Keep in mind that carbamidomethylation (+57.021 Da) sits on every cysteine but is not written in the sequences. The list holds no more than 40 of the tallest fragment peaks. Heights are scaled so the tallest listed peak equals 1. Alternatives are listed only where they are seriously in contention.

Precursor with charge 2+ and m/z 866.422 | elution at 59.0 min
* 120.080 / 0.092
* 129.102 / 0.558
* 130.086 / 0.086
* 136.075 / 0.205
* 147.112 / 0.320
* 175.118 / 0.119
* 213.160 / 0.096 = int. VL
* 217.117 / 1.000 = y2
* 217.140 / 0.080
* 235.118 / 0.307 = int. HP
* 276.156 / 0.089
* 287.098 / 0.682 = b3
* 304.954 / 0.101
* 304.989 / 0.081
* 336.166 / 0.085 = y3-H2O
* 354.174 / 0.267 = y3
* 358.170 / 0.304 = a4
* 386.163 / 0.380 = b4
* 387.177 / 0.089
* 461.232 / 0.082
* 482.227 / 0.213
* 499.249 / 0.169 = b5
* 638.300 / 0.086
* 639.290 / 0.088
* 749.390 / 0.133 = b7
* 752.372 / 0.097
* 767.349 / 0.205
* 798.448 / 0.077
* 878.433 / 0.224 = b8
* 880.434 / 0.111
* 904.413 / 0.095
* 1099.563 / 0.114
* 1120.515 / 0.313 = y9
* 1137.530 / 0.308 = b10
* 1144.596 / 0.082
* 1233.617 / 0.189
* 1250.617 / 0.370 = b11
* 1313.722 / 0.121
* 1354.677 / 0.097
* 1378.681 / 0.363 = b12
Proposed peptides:
#1 DGNVLLHEMQIQHPT: 99%
Theoretical neutral mass: 1730.8410 Da
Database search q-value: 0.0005
Observed mass: 1730.829 Da
Residues the ladder does not order: D1-N3, M9-Q10, P14-T15

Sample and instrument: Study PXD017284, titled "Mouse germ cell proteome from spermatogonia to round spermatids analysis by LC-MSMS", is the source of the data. Source species: Mus musculus. The sample: material: male germ cells; fraction: fraction 4. The proteins had been digested by trypsin. Mass spectrometer Q Exactive HF, fragmentation HCD.